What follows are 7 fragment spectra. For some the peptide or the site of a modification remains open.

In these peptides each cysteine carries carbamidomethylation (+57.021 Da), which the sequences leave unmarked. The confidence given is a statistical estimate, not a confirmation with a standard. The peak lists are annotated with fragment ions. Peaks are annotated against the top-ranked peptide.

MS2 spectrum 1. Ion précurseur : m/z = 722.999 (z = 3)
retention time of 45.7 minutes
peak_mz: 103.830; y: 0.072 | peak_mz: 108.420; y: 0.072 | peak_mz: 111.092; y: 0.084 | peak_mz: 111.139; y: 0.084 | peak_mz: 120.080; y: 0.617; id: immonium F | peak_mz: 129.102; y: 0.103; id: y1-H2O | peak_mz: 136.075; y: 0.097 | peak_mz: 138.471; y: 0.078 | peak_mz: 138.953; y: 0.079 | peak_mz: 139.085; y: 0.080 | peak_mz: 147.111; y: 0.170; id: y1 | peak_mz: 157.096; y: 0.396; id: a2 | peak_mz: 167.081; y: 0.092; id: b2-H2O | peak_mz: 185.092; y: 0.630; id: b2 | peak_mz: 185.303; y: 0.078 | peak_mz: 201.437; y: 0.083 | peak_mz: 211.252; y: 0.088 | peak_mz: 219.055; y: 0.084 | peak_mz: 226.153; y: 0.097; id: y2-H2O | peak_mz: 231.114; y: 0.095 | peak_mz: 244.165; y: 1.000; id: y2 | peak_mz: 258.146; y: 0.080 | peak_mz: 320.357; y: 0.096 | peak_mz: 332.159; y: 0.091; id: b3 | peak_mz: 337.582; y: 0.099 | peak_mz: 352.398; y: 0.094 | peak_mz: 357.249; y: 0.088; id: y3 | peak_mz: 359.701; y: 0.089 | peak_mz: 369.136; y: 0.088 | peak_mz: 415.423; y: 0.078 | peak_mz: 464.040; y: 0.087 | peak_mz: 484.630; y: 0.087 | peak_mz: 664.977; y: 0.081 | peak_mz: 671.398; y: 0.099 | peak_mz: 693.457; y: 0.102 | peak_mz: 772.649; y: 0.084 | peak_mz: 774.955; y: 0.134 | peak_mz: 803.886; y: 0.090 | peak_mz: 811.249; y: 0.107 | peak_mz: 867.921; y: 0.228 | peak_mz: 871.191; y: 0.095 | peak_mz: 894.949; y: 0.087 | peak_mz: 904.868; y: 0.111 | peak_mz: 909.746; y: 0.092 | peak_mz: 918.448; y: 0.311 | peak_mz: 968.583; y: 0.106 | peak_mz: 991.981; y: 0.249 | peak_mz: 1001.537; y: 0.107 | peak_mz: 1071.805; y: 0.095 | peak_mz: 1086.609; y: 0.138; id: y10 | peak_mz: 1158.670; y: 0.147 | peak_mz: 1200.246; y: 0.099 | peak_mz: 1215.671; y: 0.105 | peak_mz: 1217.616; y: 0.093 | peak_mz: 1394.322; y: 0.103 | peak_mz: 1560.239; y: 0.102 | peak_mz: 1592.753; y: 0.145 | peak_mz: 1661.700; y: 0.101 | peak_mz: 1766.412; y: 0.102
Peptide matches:
#1 (ac)-AAFTECCQAADKAACLLPK, 90%
Molecular formula: C91H147N25O30S3; Explained intensity: 40%; Backbone bonds with an ion: 6 of 18

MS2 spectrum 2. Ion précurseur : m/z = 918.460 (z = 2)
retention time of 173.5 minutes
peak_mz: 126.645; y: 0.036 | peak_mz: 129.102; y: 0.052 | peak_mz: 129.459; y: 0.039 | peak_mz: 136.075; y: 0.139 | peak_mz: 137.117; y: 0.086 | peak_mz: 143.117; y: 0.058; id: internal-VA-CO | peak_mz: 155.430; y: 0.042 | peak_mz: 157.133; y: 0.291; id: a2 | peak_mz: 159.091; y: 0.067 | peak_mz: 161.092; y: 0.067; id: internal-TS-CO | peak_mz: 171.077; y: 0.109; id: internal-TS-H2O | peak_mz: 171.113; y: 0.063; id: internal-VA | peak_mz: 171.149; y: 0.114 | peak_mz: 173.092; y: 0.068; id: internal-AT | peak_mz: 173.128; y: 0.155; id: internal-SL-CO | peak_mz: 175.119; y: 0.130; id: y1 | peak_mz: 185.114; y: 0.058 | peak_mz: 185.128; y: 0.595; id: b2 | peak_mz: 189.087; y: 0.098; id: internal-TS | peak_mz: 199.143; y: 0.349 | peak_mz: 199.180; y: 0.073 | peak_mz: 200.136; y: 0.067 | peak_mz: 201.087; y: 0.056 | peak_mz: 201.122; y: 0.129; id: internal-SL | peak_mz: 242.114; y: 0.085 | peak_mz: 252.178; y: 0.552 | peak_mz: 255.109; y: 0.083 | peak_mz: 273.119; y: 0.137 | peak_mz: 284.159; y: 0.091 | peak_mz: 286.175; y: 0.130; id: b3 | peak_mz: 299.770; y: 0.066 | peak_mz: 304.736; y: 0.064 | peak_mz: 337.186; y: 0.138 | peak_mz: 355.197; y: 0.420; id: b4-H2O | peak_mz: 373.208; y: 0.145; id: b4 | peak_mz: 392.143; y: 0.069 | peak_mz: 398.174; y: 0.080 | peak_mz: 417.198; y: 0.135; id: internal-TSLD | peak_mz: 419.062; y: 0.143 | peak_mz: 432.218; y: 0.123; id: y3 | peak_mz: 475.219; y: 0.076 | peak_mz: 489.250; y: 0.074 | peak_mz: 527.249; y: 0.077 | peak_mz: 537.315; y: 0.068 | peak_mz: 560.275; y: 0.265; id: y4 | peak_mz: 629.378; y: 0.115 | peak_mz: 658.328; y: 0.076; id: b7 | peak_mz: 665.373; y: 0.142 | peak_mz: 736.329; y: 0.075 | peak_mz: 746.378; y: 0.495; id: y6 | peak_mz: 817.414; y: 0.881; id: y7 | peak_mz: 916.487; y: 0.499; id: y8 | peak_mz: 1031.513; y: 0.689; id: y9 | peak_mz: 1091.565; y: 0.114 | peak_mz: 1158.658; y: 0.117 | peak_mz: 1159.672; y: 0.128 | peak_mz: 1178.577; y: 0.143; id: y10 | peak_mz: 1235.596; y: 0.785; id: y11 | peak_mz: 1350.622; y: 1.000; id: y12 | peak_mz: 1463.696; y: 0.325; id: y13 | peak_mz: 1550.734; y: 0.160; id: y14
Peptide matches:
#1 IATSLDGFDVASVQQQ(deam)R, 55%
#2 IATSLDGFDVASVQQ(deam)QR, 40%
Localization is not certain.

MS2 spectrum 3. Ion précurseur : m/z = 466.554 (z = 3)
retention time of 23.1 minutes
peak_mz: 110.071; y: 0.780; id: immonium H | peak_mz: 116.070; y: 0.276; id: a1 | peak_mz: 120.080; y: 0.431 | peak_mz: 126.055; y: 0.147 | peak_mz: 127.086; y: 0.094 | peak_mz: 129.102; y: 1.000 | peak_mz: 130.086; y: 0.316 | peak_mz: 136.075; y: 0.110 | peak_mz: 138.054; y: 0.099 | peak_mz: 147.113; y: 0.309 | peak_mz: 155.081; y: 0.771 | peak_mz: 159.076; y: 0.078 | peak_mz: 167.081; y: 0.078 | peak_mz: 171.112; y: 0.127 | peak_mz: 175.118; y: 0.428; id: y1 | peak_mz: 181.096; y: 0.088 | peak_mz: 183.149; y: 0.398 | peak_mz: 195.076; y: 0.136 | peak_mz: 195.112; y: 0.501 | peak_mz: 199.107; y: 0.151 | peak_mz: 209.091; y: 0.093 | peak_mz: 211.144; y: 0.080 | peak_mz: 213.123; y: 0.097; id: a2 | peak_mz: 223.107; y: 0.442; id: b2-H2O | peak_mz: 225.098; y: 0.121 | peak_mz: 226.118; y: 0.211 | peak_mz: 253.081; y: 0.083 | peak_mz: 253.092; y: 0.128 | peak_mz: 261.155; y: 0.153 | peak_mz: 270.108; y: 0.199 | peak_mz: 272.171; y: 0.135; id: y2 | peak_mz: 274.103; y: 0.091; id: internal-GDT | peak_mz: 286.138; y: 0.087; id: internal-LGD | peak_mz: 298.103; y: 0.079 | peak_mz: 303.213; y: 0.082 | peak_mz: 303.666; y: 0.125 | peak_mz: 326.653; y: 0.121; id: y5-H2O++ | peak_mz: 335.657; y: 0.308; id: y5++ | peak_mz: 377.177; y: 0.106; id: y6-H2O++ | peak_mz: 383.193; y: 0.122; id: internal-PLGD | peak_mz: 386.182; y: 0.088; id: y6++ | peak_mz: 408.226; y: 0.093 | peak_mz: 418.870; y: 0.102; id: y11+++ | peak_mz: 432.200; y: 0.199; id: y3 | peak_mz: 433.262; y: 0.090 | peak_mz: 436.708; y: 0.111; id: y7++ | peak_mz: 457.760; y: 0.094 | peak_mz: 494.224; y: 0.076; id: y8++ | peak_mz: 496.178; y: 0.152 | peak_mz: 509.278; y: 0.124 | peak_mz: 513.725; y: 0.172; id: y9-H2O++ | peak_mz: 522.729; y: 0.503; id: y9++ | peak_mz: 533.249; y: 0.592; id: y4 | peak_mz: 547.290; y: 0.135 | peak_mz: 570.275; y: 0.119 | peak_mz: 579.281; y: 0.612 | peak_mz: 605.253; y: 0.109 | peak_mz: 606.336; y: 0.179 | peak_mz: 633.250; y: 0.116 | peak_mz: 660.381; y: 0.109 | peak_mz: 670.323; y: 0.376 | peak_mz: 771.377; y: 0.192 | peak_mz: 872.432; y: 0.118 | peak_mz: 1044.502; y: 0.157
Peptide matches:
#1 (ac)-TPLGDTTHTCPR, 99%
Molecular formula: C57H92N18O21S; Explained intensity: 35%; Backbone bonds with an ion: 10 of 11

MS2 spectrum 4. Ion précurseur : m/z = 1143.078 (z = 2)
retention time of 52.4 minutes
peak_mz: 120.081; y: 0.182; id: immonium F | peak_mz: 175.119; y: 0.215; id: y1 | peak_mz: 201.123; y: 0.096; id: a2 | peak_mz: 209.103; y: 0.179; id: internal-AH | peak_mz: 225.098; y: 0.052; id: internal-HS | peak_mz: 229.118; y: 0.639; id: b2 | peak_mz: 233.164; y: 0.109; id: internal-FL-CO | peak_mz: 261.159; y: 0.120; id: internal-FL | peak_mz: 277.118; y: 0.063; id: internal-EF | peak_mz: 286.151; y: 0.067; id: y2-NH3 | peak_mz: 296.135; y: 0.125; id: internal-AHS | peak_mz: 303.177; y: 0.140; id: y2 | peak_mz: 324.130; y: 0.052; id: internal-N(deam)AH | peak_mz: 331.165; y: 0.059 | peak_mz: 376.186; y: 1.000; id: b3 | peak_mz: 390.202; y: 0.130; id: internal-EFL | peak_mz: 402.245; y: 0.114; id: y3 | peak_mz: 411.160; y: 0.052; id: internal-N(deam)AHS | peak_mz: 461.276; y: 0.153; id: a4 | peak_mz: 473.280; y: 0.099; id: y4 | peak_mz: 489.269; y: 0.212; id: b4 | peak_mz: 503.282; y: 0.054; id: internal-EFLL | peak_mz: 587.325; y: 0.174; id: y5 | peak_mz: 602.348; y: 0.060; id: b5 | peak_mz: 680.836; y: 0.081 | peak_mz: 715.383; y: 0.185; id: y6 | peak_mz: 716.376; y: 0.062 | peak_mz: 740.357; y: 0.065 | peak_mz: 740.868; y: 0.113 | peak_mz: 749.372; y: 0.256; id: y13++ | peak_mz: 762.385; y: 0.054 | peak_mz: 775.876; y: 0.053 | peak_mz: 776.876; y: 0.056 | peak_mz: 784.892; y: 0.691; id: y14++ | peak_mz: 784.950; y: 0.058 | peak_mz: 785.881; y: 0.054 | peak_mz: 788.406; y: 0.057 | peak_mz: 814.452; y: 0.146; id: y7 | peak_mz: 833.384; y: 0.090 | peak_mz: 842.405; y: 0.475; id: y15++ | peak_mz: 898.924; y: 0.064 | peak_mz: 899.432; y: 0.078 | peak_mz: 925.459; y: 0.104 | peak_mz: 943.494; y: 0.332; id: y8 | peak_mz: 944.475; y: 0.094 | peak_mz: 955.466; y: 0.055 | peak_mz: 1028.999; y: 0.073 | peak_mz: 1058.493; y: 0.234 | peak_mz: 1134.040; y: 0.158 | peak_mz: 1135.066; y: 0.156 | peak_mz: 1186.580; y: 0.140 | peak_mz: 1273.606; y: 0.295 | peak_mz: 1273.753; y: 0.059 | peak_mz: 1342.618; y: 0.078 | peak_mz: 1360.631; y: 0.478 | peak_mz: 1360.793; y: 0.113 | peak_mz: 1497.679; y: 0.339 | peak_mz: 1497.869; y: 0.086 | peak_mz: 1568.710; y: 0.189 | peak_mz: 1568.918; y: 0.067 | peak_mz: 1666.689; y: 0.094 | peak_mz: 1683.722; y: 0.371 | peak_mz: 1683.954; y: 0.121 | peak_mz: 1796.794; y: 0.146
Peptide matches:
#1 VEFLLN(deam)AHSSKDEVQNAVQR, 99%
Molecular formula: C98H157N29O34; Explained intensity: 58%; Backbone bonds with an ion: 14 of 19

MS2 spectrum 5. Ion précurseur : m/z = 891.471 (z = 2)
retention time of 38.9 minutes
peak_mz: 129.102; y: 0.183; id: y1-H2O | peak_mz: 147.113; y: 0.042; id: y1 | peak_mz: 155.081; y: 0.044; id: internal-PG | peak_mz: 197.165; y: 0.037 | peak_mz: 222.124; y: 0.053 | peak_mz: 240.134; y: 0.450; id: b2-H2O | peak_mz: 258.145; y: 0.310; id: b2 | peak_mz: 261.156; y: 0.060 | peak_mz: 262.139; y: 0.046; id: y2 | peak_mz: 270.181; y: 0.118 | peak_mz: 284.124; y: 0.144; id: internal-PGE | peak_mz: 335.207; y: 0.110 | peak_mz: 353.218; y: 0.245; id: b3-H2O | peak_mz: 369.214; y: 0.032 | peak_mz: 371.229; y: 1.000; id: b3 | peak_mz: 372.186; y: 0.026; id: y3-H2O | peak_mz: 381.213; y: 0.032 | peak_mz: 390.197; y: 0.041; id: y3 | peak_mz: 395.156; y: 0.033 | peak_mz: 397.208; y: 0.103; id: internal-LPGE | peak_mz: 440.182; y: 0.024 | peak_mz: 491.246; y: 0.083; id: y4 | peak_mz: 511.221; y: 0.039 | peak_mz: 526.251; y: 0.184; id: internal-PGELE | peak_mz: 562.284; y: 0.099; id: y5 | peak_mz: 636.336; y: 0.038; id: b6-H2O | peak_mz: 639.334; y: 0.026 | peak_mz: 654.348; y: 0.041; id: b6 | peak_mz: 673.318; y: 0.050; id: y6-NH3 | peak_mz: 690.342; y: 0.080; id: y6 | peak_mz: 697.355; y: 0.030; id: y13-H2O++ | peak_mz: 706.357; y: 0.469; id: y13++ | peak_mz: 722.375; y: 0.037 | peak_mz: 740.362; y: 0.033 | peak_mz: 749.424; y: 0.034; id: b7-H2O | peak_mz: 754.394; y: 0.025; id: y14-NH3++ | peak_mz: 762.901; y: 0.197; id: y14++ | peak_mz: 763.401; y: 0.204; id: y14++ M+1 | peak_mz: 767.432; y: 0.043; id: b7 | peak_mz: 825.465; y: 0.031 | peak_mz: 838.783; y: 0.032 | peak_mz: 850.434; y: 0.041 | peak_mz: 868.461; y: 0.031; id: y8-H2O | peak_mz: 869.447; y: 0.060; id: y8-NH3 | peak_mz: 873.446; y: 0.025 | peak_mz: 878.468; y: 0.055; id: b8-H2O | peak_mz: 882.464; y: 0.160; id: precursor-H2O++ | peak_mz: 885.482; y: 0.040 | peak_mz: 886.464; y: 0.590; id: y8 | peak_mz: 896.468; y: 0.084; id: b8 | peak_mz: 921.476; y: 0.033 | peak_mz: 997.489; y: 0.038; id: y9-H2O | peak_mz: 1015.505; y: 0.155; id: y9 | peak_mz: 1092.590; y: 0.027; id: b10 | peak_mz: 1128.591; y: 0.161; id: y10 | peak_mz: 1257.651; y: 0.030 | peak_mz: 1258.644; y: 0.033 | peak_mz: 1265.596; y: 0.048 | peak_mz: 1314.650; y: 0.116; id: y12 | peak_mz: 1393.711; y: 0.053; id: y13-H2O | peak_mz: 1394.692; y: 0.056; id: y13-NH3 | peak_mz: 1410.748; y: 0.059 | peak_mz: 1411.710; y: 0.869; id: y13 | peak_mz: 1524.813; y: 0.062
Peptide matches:
#1 EKLPGELEPVQATQN(deam)K, 55%
#2 EKLPGELEPVQATQ(deam)NK, 40%
Localization is not certain.

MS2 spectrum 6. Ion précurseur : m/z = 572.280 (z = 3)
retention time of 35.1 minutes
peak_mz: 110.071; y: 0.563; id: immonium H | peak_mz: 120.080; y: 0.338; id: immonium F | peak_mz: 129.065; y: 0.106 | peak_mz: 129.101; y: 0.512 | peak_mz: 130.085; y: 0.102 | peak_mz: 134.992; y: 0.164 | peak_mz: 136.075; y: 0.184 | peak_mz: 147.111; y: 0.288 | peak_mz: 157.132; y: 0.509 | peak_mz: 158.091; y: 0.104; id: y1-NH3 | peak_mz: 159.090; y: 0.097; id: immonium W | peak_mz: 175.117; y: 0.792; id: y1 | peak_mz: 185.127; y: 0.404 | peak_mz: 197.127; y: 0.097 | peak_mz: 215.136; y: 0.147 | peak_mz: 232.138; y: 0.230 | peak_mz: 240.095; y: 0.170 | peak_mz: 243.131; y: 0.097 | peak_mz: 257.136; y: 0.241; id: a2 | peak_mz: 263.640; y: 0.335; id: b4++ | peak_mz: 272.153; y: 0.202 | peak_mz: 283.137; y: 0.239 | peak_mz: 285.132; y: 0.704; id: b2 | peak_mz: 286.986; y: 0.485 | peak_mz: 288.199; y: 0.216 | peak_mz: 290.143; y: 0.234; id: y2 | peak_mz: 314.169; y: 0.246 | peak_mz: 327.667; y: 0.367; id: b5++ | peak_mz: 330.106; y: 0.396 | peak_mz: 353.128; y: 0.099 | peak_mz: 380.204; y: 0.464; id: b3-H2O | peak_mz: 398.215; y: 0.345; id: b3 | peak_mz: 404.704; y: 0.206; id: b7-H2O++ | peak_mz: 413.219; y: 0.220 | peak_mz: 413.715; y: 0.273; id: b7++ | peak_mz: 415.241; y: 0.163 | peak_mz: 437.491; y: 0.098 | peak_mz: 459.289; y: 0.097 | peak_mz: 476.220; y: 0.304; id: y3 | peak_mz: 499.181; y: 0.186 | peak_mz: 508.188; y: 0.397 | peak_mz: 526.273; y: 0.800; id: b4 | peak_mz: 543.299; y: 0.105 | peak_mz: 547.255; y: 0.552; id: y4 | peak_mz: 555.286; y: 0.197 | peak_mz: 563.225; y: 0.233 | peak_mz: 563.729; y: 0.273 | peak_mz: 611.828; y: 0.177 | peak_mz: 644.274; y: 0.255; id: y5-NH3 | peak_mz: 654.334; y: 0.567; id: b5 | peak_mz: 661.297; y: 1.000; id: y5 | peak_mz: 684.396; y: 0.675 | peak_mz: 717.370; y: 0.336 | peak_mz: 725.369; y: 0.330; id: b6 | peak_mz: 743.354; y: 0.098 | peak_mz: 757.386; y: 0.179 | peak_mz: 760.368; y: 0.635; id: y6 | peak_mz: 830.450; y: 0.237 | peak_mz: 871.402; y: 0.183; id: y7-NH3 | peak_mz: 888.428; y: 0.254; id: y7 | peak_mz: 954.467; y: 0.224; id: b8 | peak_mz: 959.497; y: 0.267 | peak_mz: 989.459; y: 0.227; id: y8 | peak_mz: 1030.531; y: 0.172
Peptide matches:
#1 HFLQQATQVNAWDR at M+1, 90%
Molecular formula: C76H112N24O22; Explained intensity: 54%; Backbone bonds with an ion: 12 of 13

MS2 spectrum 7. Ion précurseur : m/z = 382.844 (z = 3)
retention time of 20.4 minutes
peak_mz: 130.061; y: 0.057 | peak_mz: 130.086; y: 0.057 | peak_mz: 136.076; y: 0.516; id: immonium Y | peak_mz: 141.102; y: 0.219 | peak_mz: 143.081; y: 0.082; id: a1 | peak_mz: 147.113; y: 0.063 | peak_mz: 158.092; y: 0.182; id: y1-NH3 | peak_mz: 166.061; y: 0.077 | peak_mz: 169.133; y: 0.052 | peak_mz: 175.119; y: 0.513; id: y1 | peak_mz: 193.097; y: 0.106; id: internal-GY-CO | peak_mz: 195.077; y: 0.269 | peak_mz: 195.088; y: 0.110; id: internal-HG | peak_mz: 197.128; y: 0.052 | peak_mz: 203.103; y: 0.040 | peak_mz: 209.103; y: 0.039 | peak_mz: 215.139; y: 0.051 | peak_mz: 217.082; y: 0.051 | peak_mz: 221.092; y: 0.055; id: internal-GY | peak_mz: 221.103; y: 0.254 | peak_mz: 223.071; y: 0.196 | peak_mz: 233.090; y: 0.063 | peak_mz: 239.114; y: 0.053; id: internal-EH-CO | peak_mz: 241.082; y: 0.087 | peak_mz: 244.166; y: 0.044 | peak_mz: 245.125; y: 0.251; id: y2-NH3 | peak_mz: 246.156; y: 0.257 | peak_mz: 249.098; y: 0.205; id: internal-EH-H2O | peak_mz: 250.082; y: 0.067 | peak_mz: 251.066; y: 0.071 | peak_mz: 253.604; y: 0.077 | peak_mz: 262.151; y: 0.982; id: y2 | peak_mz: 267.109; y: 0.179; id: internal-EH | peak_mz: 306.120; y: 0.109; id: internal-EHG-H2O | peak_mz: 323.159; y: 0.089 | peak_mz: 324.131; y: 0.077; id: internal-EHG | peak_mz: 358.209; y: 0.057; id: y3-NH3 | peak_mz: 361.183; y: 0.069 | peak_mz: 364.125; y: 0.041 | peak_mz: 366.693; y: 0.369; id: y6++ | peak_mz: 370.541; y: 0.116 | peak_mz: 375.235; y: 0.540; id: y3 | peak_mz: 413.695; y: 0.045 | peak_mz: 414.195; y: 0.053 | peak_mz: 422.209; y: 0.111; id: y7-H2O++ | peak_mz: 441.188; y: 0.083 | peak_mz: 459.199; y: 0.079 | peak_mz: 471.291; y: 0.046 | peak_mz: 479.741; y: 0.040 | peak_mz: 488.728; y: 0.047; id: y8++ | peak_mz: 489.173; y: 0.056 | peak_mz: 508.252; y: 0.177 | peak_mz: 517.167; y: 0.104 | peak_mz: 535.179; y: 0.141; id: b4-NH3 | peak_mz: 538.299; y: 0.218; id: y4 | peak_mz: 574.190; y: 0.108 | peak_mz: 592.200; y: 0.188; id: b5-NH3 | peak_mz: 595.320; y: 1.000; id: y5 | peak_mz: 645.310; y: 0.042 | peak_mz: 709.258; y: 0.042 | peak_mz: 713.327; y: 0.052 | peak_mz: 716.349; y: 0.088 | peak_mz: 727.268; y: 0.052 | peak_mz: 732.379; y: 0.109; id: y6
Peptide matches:
#1 (ac)-QDEHGYISR, 99%
Molecular formula: C48H71N15O18; Explained intensity: 64%; Backbone bonds with an ion: 7 of 8

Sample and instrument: This sample is of Homo sapiens origin. Protease for the digest: trypsin. Fragmentation mode: HCD.